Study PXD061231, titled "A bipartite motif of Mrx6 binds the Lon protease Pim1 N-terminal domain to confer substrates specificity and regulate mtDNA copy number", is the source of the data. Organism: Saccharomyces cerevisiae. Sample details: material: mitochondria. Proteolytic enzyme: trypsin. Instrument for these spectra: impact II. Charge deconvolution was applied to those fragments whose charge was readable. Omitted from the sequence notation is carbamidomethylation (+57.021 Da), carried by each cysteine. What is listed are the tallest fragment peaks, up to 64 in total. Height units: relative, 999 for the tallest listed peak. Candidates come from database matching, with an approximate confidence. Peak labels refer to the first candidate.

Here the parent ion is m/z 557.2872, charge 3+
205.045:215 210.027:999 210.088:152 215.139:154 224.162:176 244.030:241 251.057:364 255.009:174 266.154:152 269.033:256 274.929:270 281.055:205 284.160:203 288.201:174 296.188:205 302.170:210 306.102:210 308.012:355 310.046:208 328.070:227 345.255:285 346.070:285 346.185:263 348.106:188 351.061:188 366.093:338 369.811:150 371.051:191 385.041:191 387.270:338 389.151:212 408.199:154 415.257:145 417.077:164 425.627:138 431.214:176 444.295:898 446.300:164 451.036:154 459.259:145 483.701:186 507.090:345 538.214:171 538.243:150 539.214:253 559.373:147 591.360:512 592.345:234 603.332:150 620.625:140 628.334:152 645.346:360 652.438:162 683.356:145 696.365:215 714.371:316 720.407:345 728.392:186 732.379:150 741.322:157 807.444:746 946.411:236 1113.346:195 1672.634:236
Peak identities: y2 (288.201), y3 (387.270), y4 (444.295), y5 (591.360), y5²⁺ (296.188), y6 (720.407), y7 (807.444), b3 (302.170), b4 (415.257), b6 (645.346), b7 (732.379), b3-H2O (284.160), b7-H2O (714.371), internal STLE (431.214)
Assignment: LSTLETSMSEFGVIR
Match probability: 0.99
Modified residues: none | Formula: C72H120N18O25S | Mass error: +0.3 ppm | Intensity explained: 30% | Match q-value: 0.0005 | Protein: Lon protease homolog, mitochondrial (PIM1, P36775) | Position in protein: 554-568 | Measured neutral mass: 1668.840 Da